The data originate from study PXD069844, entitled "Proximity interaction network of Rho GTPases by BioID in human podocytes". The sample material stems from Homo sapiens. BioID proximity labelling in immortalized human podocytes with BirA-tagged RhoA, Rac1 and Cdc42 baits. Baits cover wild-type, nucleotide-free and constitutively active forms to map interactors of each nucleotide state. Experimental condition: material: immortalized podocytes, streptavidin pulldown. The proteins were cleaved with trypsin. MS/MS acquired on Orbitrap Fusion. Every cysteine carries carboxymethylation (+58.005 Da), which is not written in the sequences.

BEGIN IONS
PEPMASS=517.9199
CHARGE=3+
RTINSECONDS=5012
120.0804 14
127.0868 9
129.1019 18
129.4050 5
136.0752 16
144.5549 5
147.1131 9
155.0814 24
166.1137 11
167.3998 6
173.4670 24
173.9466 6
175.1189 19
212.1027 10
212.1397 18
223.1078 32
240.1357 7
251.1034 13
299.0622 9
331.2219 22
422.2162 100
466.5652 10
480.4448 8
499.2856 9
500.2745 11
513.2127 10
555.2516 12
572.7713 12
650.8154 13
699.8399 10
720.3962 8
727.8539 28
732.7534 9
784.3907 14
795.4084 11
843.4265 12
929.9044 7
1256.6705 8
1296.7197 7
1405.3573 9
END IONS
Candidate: PGPGVWDPNWDRR
Probability correct: 0.99
Other candidates: none close
Mods: none; Formula: C70H98N22O19; Monoisotopic mass: 1550.7379 Da; Precursor mass error: +0.0 ppm; Matched intensity: 48%; Protein: Serine/threonine-protein phosphatase PGAM5, mitochondrial (PGAM5, Q96HS1); Location: 53-65; Protein's organism: Homo sapiens; Neutral mass: 1550.738 Da; Order not shown by the fragments: G4-V5, W6-D7, P8-D11
Peak annotations:
127.0868: a2
155.0814: b2
166.1137: y2++
175.1189: y1
212.1027: internal-PN
331.2219: y2
422.2162: y6++
466.5652: y11+++
513.2127: internal-WDPN
572.7713: y8++
650.8154: y10++
727.8539: y12++
843.4265: y6